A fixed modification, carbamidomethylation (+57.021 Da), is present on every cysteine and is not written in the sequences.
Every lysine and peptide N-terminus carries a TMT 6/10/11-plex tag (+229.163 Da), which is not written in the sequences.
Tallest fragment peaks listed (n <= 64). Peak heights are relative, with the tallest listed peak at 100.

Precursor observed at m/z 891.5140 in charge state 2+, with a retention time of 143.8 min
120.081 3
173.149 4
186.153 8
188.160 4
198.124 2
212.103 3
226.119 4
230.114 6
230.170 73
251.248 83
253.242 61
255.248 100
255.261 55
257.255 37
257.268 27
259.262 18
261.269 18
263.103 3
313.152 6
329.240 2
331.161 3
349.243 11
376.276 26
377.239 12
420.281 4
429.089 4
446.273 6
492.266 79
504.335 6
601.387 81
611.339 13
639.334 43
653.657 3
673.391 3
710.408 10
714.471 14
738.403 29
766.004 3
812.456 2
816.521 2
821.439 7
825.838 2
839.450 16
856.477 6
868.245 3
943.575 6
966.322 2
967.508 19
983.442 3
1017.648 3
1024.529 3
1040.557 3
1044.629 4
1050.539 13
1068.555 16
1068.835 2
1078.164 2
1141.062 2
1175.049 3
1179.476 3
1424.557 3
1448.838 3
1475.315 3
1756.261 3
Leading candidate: FDFVTQTLPQK, 99%
Mods: only the fixed ones; Elemental formula: C78[13C]8H134N16[15N]2O22; Calculated mass: 1781.0129 Da; Precursor error: +0.3 ppm; Explained intensity: 49%; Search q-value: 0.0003; Observed mass: 1781.013 Da
Fragment assignments:
120.081 3 F immonium
173.149 4 unknown
186.153 8 unknown
188.160 4 unknown
198.124 2 unknown
212.103 3 unknown
226.119 4 unknown
230.114 6 unknown
230.170 73 cleaved tag
251.248 83 unknown
253.242 61 unknown
255.248 100 unknown
255.261 55 unknown
257.255 37 unknown
257.268 27 unknown
259.262 18 unknown
261.269 18 unknown
263.103 3 unknown
313.152 6 internal TQT-H2O
329.240 2 unknown
331.161 3 internal TQT
349.243 11 a1
376.276 26 y1
377.239 12 b1
420.281 4 unknown
429.089 4 unknown
446.273 6 unknown
492.266 79 b2
504.335 6 y2
601.387 81 y3
611.339 13 a3
639.334 43 b3
653.657 3 unknown
673.391 3 unknown
710.408 10 a4
714.471 14 y4
738.403 29 b4
766.004 3 unknown
812.456 2 unknown
816.521 2 unknown
821.439 7 b5-H2O
825.838 2 unknown
839.450 16 b5
856.477 6 unknown
868.245 3 unknown
943.575 6 y6
966.322 2 unknown
967.508 19 b6
983.442 3 unknown
1017.648 3 unknown
1024.529 3 unknown
1040.557 3 a7
1044.629 4 y7
1050.539 13 b7-H2O
1068.555 16 b7
1068.835 2 unknown
1078.164 2 unknown
1141.062 2 unknown
1175.049 3 unknown
1179.476 3 unknown
1424.557 3 unknown
1448.838 3 unknown
1475.315 3 unknown
1756.261 3 unknown

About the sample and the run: Taxonomy: Cyprinodon variegatus. Sample details: run type: fraction series; material: liver; sex: male; TMT mix: 5 ethinyl estradiol 100 ng/L pools and 5 solvent control (DMSO) pools; time: 7 days exposure. Protease used: trypsin. The mass spectrometer used for acquisition was LTQ Orbitrap Elite.